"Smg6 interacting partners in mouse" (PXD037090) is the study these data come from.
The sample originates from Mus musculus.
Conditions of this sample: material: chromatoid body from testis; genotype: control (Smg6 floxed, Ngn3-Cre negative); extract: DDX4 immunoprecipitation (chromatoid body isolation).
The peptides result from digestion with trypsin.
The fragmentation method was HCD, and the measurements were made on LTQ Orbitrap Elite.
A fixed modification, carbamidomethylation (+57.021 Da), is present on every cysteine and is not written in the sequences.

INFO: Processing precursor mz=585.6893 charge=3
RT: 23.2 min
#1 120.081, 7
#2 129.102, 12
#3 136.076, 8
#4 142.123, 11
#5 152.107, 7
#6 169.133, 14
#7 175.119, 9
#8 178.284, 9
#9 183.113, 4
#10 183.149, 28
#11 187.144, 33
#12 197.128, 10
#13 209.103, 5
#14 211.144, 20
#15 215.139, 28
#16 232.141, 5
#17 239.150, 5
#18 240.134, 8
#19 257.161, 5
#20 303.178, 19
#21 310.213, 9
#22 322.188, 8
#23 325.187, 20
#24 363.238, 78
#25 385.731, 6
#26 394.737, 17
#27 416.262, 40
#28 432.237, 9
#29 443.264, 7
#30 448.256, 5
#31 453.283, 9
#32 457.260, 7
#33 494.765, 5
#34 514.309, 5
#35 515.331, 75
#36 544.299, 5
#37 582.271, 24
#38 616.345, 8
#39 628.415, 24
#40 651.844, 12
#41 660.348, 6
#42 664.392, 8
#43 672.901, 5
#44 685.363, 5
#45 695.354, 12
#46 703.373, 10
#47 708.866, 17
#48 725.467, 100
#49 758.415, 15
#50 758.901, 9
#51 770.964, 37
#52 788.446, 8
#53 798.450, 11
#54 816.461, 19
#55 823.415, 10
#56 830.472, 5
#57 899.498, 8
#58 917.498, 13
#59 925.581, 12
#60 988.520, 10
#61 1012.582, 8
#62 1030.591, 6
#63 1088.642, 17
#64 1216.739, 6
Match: LTPVQKYSIPIVLAGR
How sure: firm, 99%
Formula: C82H139N21O21
Theoretical neutral mass: 1754.0454 Da
Intensity explained: 67%
Bond coverage: 12 of 15
Source protein: ATP-dependent RNA helicase DDX4 (Ddx4, Q61496)
Neutral mass: 1754.046 Da
Fragment ions: 175.119 y1+ | 232.141 y2+ | 303.178 y3+ | 416.262 y4+ | 515.331 y5+ | 628.415 y6+ | 725.467 y7+ | 363.238 y7++ | 925.581 y9+ | 1088.642 y10+ | 1216.739 y11+ | 672.901 y12++ | 770.964 y14++ | 514.309 y14+++ | 215.139 b2+ | 830.472 b7+ | 1030.591 b9+ | 664.392 y12-NH3++ | 197.128 b2-H2O+ | 899.498 b8-H2O+ | 1012.582 b9-H2O+ | 187.144 a2+ | 183.149 internal IP-CO | 211.144 internal IP | 257.161 internal QK | 310.213 internal PIV | 325.187 internal PVQ | 453.283 internal PVQK | 616.345 internal PVQKY | 703.373 internal PVQKYS | 136.076 immonium Y